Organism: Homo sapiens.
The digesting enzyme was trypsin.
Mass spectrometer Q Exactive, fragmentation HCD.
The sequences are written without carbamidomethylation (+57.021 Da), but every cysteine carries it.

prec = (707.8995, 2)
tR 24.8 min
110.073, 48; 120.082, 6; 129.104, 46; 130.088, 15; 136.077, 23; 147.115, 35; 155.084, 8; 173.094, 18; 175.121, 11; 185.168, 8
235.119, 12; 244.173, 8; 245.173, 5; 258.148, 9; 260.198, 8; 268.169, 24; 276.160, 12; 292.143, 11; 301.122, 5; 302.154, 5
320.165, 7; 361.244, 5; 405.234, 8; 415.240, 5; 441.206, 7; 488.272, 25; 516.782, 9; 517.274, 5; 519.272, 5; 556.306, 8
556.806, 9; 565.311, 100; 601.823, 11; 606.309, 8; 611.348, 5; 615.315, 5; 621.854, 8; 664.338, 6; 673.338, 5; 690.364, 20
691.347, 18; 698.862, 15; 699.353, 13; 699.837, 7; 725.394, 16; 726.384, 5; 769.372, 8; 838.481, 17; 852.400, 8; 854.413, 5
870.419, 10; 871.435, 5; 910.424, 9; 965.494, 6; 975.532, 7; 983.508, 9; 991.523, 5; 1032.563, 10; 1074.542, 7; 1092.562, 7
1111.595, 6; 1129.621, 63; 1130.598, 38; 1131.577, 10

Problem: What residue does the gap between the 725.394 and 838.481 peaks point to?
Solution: With a residue mass of 113.084, leucine or isoleucine (L/I) matches the gap of 113.087.

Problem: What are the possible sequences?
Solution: ATIPGHLNSYTIK - almost certain

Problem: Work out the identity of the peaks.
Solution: {"immonium H": 110.073, "y1-H2O": 129.104, "y1-NH3": 130.088, "immonium Y": 136.077, "y1": 147.115, "b2-H2O": 155.084, "b2": 173.094, "y2": 260.198, "b3-H2O": 268.169, "int PGH": 292.143, "y3": 361.244, "y8(2+)": 488.272, "y9(2+)": 516.782, "int PGHLN": 519.272, "y10-H2O(2+)": 556.306, "y10-NH3(2+)": 556.806, "y10(2+)": 565.311, "int PGHLNS": 606.309, "y5": 611.348, "y11(2+)": 621.854, "y6": 725.394, "y7": 838.481, "y8": 975.532, "y9": 1032.563, "y10-H2O": 1111.595, "y10": 1129.621}

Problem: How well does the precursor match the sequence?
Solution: The expected m/z is 707.8881, making the error +16.1 ppm.

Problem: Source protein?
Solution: Fibronectin (FN1, P02751), residues 657 to 669.

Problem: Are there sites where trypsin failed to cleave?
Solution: No missed sites.